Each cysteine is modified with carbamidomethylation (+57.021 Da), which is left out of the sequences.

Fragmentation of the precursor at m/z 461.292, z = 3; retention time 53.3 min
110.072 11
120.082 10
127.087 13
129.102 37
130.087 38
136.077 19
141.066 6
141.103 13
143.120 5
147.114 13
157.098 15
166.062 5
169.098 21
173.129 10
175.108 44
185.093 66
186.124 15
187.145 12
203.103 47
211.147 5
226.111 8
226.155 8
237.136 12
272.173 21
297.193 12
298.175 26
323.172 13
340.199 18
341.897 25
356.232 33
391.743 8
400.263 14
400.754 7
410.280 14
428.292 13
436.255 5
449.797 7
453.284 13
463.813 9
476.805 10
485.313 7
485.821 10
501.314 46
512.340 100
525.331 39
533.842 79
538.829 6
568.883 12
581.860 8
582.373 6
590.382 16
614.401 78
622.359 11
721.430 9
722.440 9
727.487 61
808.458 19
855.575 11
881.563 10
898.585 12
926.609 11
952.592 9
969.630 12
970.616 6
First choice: TTLPAK[Carbamyl]ILTKPR
ID confidence: very likely
Modified residues: carbamylation on K6
Theoretical neutral mass: 1380.8453 Da
Intensity explained: 56%
Bonds covered: 9 of 11
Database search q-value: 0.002
Protein: Titin (TTN, A0ABM5EUM0)
Position in protein: 34630-34641
Neutral mass: 1380.854 Da
Residues whose order the peaks leave open: P11-R12
Annotation: 141.103 (PA-CO internal); 169.098 (PA internal); 175.108 (a2); 185.093 (b2-H2O); 203.103 (b2); 211.147 (LP internal); 226.155 (KP internal); 272.173 (y2); 298.175 (b3-H2O); 340.199 (PAK[Carbamyl] internal); 356.232 (y9^3); 400.263 (y3); 449.797 (y7^2); 453.284 (LPAK[Carbamyl] internal); 476.805 (y8-NH3^2); 485.313 (y8^2); 501.314 (y4); 525.331 (y9-NH3^2); 533.842 (y9^2); 590.382 (y10^2); 614.401 (y5); 727.487 (y6); 881.563 (y7-NH3); 898.585 (y7); 952.592 (y8-NH3); 969.630 (y8)

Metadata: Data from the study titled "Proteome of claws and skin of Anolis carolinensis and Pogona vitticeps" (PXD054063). Species in the dataset: Anolis carolinensis and Pogona vitticeps. Sample details: material: back skin. Digestion of the proteins employed trypsin. Fragmentation by HCD; spectra measured on Orbitrap Exploris 480.